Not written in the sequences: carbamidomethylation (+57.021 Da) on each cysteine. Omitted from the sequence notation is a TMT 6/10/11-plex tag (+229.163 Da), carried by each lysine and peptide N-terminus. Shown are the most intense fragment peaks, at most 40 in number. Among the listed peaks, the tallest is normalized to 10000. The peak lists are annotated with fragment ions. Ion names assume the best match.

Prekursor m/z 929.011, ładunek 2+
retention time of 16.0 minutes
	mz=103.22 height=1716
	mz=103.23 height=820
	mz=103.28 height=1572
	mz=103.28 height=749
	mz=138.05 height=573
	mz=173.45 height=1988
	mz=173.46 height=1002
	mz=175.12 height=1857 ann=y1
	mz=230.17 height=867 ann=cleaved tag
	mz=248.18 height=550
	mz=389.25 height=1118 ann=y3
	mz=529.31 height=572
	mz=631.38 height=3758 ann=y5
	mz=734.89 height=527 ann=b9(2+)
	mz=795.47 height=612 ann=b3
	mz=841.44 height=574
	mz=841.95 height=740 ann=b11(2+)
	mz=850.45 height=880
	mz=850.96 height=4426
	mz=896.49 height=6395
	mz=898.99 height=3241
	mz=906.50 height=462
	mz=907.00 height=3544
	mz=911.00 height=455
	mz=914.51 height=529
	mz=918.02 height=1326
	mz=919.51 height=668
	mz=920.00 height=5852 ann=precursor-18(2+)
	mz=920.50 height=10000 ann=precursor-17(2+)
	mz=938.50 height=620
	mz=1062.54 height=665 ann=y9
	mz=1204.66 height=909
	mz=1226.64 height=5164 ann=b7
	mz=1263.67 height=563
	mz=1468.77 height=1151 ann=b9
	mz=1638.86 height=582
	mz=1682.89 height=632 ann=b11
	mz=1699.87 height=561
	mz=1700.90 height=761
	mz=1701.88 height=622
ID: KGESQTDIEITR, carrying a sodium ion in place of a proton (+21.982 Da) at an undetermined site
P(correct): 35%
Precursor neutral mass: 1856.007 Da

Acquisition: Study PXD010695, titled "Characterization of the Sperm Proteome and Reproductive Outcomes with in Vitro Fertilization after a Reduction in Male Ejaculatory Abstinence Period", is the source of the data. Derived from Homo sapiens. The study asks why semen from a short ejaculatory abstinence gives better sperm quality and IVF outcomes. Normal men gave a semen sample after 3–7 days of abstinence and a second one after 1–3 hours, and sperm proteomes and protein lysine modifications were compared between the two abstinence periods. The sample: material: sperm from semen; clinical group: normal. The peptides result from digestion with trypsin. Measured on Orbitrap Fusion (HCD).